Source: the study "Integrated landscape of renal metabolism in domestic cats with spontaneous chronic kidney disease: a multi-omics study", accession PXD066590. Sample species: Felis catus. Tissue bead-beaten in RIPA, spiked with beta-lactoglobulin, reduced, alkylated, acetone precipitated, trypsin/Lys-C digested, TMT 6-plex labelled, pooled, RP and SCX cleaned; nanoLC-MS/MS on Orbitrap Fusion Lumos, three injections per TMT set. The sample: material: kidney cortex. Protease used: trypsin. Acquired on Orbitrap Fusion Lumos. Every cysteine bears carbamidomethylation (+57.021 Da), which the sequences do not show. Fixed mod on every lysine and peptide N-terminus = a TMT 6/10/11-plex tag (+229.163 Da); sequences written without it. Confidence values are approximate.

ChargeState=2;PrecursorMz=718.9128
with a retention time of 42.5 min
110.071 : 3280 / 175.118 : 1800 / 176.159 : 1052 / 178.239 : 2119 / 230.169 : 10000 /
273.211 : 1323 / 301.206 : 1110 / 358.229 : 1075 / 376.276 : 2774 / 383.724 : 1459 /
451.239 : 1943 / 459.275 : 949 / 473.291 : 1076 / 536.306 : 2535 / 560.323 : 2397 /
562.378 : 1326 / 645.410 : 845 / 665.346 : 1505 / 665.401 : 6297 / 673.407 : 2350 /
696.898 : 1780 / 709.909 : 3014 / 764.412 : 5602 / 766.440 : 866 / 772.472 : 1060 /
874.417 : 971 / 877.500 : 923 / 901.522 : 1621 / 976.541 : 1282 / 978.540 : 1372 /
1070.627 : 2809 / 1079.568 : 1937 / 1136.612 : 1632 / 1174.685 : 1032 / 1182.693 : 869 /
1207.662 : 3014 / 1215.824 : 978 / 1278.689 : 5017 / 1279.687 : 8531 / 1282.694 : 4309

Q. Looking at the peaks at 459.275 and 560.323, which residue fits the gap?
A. gap=101.048; residue=threonine (T); residue mass=101.048

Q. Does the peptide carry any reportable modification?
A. No, there is none to report.

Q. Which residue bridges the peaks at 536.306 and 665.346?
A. Spacing 129.040 -> glutamate (E), residue mass 129.043.

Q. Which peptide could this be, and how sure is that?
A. {"AGTTLVECK": "99%"}

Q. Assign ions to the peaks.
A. 230.169 cleaved tag, 273.211 a1, 301.206 b1, 358.229 b2, 376.276 y1, 459.275 b3, 536.306 y2, 560.323 b4, 645.410 a5, 665.346 y3, 673.407 b5, 709.909 prec-H2O++, 764.412 y4, 772.472 b6, 877.500 y5, 901.522 b7, 978.540 y6, 1136.612 y8

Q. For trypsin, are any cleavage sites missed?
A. There are none.

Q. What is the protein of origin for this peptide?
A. Probable imidazolonepropionase (AMDHD1, A0ABI7XTM4), residues 229 to 237.

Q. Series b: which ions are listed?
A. b1, b2, b3, b4, b5, b6 and b7.

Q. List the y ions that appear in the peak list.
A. y1, y2, y3, y4, y5, y6 and y8.